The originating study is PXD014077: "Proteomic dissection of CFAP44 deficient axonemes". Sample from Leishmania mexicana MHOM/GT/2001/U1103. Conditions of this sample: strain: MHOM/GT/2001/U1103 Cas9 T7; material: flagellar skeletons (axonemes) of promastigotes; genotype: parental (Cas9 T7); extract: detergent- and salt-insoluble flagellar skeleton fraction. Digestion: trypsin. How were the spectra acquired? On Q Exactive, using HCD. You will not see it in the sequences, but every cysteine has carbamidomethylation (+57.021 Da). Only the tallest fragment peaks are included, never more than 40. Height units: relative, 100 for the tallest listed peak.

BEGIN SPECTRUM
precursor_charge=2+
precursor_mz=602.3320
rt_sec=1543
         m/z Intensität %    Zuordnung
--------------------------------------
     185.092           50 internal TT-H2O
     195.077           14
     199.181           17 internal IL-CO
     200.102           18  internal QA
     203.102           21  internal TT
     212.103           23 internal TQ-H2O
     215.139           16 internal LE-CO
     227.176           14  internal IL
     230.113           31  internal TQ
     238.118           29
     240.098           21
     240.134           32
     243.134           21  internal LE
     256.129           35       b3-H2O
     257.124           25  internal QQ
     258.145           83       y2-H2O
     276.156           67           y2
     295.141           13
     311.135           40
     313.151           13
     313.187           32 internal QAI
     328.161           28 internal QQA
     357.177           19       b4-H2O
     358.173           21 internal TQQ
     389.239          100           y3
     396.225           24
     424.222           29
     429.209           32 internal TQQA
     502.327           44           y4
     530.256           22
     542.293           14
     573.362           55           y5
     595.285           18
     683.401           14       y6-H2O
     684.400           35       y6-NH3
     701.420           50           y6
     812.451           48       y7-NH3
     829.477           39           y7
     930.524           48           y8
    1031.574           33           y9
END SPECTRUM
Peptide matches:
#1 ATTTQQAILEK (confidence 99%)
Calculated monoisotopic mass: 1202.6507 Da
Matched intensity: 79%
Bond coverage: 8 of 10
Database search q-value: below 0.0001
Protein match: Uncharacterized protein (LMXM_27_2360, E9AZE5)
Location: 354-364
Taxon: Leishmania mexicana
Neutral mass: 1202.649 Da
Residues the ladder does not order: A1-T2, E10-K11